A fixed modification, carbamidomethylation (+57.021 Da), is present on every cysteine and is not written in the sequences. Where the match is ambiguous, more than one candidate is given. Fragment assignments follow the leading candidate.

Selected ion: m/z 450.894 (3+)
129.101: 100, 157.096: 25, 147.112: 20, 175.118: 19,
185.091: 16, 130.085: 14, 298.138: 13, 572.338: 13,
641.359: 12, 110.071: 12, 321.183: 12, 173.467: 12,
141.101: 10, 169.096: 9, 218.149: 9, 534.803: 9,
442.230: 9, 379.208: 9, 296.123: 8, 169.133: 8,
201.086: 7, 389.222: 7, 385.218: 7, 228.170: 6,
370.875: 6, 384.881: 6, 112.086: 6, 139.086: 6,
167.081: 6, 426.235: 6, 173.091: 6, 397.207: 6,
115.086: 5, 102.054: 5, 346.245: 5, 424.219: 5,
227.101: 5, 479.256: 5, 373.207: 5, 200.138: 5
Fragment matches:
147.112	y1 +K
218.149	y2 +A
346.245	y3 +K
572.338	y5 +PE
185.091	b2 +SP
129.101	y1-H2O
130.085	y1-NH3
200.138	y2-H2O
641.359	y6-H3PO4
321.183	y6-H3PO4++
534.803	y10-H3PO4++
167.081	b2-H2O
157.096	a2
298.138	internal PAE
397.207	internal PAEV
426.235	internal PEKA
102.054	imm(E)
Possible peptides:
#1 SPAEVKS[+79.9663]PEKAK: firm
Monoisotopic mass: 1349.6592 Da
Matched intensity: 61%
Bond coverage: 5 of 11
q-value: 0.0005
Precursor neutral mass: 1349.660 Da
Order taken from the database: S1-P2, A3-S7, P8-E9

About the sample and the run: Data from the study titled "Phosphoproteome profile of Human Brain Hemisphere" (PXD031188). The analysed material came from Homo sapiens. Sample conditions: material: brain, frontal cortex; hemisphere: left; extract: TiO2 phosphopeptide enrichment. Proteolysis was carried out with trypsin. The peptide ions were fragmented by HCD; the mass spectrometer was Orbitrap Fusion.